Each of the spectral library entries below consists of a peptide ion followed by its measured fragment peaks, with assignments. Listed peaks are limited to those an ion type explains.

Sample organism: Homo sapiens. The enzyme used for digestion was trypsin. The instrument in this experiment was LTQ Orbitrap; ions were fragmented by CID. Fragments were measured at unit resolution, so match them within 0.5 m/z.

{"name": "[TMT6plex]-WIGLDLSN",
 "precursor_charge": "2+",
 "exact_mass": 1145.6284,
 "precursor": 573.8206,
 "masses": [202.05,203.04,220.14,316.18,333.12,416.12,430.06,448.09,449.10,529.22,530.21,564.87,586.27,618.18,699.54,731.40,814.41,815.44,927.43,928.42,996.41,1014.57,1015.72],
 "heights": [25,67,297,27,67,140,25,262,27,133,28,756,28,131,576,147,264,47,1000,312,85,993,196],
 "ion": ["y2-H2O","y2-NH3","y2","y3-NH3","y3","b1","y4-H2O","y4","y4 iso1","b2","b2 iso1","precursor-H2O++","b3","y6","b4","y7","b5","b5 iso1","b6","b6 iso1","b7-H2O","b7","b7 iso1"]}
Probability: 99%